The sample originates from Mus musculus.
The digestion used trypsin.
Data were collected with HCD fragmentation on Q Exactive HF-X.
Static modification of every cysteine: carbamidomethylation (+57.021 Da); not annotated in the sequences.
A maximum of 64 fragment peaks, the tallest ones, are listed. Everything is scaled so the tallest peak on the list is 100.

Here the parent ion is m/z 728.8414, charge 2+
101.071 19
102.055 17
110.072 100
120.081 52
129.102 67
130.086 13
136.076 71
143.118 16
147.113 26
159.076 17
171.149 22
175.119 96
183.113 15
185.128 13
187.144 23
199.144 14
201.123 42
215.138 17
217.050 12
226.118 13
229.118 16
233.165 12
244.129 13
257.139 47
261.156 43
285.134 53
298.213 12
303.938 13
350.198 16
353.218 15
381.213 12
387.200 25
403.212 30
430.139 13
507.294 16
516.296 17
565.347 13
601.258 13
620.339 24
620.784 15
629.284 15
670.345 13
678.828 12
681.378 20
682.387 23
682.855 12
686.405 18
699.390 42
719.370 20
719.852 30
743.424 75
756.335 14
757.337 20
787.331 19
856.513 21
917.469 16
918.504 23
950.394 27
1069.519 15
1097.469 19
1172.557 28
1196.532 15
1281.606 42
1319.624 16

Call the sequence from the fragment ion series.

Precursor m/z 728.8414, charge 2+, neutral mass 1455.668 Da.

We read the y series from the C-terminus, starting from water plus a proton (19.018):
y1 147.113: +128.095 = K
y2 261.156: +114.043 = N
y4 507.294: +246.138 = a gap consistent with F + V
y? 1172.557: +665.263 = residues left unassigned
y? 1319.624: +147.067 = F
Spacing between the final y ion and MH+: 137.05 = H

Reading the b ions from the N-terminus, with a proton (1.007) as the start:
b2 285.134: +284.127 = a gap consistent with F + H
b? 601.258: +316.124 = a gap consistent with C(+57.02) + R
b? 787.331: +186.073 = W
b? 950.394: +163.063 = Y
b? 1097.469: +147.075 = F
b? 1196.532: +99.063 = V
From the last b ion up to MH+ less water: 242.13 = a gap consistent with E + L/I, or K + N

These steps get as far as HF[gap 316.124]WYFVNK, leaving the gaps open.

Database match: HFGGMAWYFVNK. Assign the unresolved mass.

GGMA accounts for the 316.124 gap (calc. 316.121).
Its calculated mass is 1455.676 Da, and the precursor gives 1455.668.

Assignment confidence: 90%
Marked peaks:
| m/z | ion |
|---|---|
| 147.113 | y1 |
| 261.156 | y2 |
| 507.294 | y4 |
| 1172.557 | y10 |
| 1319.624 | y11 |
| 285.134 | b2 |
| 601.258 | b6 |
| 787.331 | b7 |
| 950.394 | b8 |
| 1097.469 | b9 |
| 1196.532 | b10 |
| 129.102 | y1-18 |
| 130.086 | y1-17 |
| 244.129 | y2-17 |
| 257.139 | a2 |
| 110.072 | Imm-H |
| 120.081 | Imm-F |
| 136.076 | Imm-Y |